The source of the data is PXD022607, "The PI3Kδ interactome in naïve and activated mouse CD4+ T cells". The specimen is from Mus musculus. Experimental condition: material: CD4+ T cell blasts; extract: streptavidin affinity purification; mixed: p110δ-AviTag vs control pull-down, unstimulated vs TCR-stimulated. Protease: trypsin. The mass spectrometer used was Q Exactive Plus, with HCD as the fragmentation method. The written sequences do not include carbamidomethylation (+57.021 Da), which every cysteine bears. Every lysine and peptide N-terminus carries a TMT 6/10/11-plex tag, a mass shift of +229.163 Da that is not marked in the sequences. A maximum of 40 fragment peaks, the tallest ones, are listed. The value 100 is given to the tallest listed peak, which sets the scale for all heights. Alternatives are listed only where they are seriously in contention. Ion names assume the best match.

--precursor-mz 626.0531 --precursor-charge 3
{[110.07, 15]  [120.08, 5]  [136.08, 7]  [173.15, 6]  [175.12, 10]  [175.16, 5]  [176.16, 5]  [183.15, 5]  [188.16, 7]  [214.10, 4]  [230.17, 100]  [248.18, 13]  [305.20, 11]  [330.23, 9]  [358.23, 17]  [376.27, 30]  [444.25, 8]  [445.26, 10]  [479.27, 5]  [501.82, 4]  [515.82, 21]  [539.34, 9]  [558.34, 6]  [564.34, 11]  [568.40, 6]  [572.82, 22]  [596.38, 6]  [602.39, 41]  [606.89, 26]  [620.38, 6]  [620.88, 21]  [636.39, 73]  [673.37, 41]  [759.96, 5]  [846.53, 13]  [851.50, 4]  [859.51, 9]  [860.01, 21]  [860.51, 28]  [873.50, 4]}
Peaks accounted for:
m/z 136.08: immonium Y
m/z 230.17: tag ion
m/z 330.23: a1+
m/z 358.23: b1+
m/z 376.27: y1+
m/z 445.26: b2+
m/z 515.82: b5++
m/z 539.34: y2+
m/z 558.34: b3+
m/z 564.34: b6++
m/z 568.40: int KPI
m/z 602.39: y6++
m/z 620.38: prec-NH3+++
m/z 620.88: b7++
m/z 636.39: y3+
m/z 673.37: b4+
m/z 759.96: y9++
m/z 846.53: y5+
Possible peptides:
  QSLDKPIPYK (prob. 0.99)
PTMs: only the fixed ones
Formula: C79[13C]12H149N16[15N]3O22
Precursor error: -3.4 ppm
Backbone bonds with an ion: 9 of 9
Protein's organism: Mus musculus
Observed mass: 1875.137 Da
Residues the ladder does not order: none